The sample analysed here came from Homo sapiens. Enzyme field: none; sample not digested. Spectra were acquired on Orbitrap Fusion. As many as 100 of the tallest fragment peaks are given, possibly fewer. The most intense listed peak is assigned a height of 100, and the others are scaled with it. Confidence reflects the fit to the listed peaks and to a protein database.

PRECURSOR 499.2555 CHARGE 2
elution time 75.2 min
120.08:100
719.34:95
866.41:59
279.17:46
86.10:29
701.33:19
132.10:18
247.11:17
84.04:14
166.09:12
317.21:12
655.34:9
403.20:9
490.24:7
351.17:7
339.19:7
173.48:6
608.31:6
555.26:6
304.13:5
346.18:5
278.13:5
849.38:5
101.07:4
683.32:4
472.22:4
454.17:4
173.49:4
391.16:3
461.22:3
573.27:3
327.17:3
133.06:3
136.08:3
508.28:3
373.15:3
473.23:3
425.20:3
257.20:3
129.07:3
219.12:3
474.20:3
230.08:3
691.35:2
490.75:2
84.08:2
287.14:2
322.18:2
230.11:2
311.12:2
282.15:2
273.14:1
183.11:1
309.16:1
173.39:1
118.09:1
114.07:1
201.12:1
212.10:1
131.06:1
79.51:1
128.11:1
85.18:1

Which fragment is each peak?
[(120.08, "Imm-F"), (719.34, "b7"), (866.41, "b8"), (279.17, "y2"), (86.10, "Imm-L/I"), (701.33, "b7-H2O"), (132.10, "y1"), (247.11, "b2"), (84.04, "Imm-Q-NH3"), (655.34, "b7-CH4SO"), (403.20, "b4"), (304.13, "internal-M(+15.99)VG"), (346.18, "b3"), (849.38, "b8-NH3"), (101.07, "Imm-Q"), (472.22, "b5-H2O"), (391.16, "internal-M(+15.99)VGS"), (573.27, "b6-H2O"), (508.28, "y4"), (219.12, "a2"), (691.35, "a7"), (230.11, "internal-TQ"), (183.11, "b2-CH4SO"), (212.10, "internal-TQ-H2O")]

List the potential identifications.
VM(+15.99)VGSTQFL
How sure: secure

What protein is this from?
Zinc finger and BTB domain-containing protein 3 (ZBTB3, Q9H5J0), residues 78 to 86.

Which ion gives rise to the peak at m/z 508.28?
The ion at m/z 508.28 is y4, corresponding to the last 4 residues (TQFL), charge 1+.